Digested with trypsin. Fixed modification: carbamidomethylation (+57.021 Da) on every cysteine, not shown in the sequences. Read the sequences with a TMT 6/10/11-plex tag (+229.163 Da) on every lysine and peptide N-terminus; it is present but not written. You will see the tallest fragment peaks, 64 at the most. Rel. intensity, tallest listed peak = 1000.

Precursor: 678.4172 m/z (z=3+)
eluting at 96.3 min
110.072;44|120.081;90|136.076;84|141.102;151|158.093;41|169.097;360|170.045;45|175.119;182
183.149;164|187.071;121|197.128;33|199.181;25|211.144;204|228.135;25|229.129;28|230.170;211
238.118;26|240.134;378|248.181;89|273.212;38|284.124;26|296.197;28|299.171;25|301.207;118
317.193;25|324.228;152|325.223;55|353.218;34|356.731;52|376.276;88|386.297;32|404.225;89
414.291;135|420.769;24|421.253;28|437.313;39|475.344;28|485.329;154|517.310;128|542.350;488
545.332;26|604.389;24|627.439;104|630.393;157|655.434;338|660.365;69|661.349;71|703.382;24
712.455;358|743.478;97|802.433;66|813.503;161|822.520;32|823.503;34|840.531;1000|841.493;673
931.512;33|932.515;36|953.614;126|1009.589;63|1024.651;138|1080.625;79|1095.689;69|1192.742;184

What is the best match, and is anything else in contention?
ALAGIGEPAALPLLLSAAR (secure)

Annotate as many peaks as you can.
y8 = 840.531, b7 = 841.493, b4 = 542.350, int(PAA) = 240.134, int(PA) = 169.097, b6 = 712.455, b5 = 655.434, tag ion = 230.170, int(LP) = 211.144, y12 = 1192.742, y1 = 175.119, int(LP-CO) = 183.149, a7 = 813.503, y6 = 630.393, b3 = 485.329, int(LPL) = 324.228, int(PA-CO) = 141.102, y10 = 1024.651, b2 = 414.291, y5 = 517.310, y9 = 953.614, int(GE) = 187.071, b1 = 301.207, a5 = 627.439, y7 = 743.478, y4 = 404.225, b10 = 1080.625, y11 = 1095.689, b9 = 1009.589, y1-NH3 = 158.093, int(LPLL) = 437.313, a1 = 273.212, int(PAAL) = 353.218, a2 = 386.297, y8-H2O = 822.520, y2-NH3 = 229.129, int(GEP) = 284.124, int(GIG) = 228.135, y3 = 317.193, int(AGIG) = 299.171, y8++ = 420.769